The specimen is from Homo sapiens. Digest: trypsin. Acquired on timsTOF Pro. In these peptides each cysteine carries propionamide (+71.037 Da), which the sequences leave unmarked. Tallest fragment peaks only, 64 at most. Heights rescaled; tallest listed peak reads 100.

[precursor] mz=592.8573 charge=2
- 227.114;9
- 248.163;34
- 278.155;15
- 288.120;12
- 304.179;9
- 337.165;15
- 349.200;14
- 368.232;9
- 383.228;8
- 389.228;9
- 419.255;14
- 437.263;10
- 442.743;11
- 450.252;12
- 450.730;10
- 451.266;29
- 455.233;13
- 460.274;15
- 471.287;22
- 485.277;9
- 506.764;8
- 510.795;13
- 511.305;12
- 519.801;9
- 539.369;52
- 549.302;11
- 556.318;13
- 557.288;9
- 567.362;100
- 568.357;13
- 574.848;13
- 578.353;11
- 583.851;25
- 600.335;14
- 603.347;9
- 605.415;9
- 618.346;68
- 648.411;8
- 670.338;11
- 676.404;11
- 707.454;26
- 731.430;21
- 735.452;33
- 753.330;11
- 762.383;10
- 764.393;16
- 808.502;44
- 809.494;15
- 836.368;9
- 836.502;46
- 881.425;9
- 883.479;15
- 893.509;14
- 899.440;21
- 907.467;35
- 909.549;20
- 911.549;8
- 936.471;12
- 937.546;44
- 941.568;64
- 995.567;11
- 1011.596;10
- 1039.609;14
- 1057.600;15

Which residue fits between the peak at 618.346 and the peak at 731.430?
Between the peaks lies a gap of 113.084, matching leucine or isoleucine (L/I), for which the residue mass is 113.084.

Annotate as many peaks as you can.
  248.163 y2+
  450.252 y4+
  618.346 y6+
  731.430 y7+
  941.568 y9+
  471.287 y9++
  567.362 b5+
  735.452 b7+
  368.232 b7++
  836.502 b8+
  937.546 b9+
  519.801 b10++
  600.335 y6-H2O+
  227.114 b2-NH3+
  460.274 b9-H2O++
  510.795 b10-H2O++
  539.369 a5+
  707.454 a7+
  808.502 a8+
  909.549 a9+
  583.851 precursor-H2O++
  383.228 internal LPAT

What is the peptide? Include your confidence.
{"SRPLLPATTTK": "99%"}

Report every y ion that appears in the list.
y2, y4, y6, y7 and y9.

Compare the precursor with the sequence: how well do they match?
The expected m/z is 592.8535, making the error +6.4 ppm.